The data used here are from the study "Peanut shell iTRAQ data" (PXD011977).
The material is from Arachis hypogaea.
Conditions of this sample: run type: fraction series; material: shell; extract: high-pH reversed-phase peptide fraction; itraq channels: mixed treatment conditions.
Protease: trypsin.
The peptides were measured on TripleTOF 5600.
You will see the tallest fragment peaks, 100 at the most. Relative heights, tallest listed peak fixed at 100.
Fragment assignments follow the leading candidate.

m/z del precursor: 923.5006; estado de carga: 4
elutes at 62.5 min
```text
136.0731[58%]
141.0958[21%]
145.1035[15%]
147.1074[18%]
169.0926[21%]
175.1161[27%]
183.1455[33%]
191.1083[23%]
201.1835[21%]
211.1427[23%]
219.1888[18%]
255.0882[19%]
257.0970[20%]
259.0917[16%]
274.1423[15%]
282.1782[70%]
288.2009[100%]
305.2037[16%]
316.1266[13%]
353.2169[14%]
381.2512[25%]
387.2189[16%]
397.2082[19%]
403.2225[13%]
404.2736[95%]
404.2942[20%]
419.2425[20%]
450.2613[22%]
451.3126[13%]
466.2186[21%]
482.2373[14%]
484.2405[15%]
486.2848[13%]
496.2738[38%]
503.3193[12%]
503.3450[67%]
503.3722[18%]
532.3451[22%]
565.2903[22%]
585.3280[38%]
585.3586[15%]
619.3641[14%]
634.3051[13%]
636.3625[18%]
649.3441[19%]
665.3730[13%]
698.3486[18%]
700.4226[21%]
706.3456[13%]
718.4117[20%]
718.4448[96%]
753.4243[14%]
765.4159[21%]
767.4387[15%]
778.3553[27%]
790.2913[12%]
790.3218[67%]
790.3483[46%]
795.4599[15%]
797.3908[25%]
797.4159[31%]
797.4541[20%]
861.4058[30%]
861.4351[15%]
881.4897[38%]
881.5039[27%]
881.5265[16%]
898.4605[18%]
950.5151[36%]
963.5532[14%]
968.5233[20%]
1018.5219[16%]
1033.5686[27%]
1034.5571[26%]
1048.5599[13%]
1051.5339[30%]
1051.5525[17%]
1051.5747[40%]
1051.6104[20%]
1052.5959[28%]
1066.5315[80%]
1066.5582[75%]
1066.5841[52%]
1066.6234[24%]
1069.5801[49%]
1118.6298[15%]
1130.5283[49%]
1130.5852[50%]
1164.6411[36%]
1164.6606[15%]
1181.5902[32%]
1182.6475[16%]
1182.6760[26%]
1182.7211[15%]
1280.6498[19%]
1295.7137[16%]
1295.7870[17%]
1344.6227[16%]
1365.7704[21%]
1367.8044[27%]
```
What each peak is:
175.1161,y1 +R
288.2009,y2 +L
403.2225,y3 +D
649.3441,y5 +M(+15.99)V
861.4058,y7 +PD
1130.5283,y10 +PAT
1344.6227,y12 +VD
404.2736,b1 +(+304.21)-V
503.3450,b2 +V
718.4448,b4 +SQ
881.5039,b5 +Y
968.5233,b6 +S
1069.5801,b7 +T
1182.6760,b8 +L
585.3280,y5-64
898.4605,y8-64
700.4226,b4-18
950.5151,b6-18
1051.5747,b7-18
1164.6606,b8-18
282.1782,LAP internal
353.2169,APLA internal
387.2189,SVLS internal
496.2738,PLAVD internal
136.0731,Imm-Y
Best candidate: (+304.21)-VVSQYSTLLAPLAVDSVLSVVDPATPDM(+15.99)VDLR 90%
Mods: an iTRAQ 8-plex tag on the N-terminus and oxidation on M28; Chemical formula: C157[13C]7H272N39[15N]O53S; Explained intensity: 37%; Precursor neutral mass: 3689.973 Da; Order taken from the database: S3-Q4, L9-V20, V21-D22, P23-T25, P26-D27, M28-V29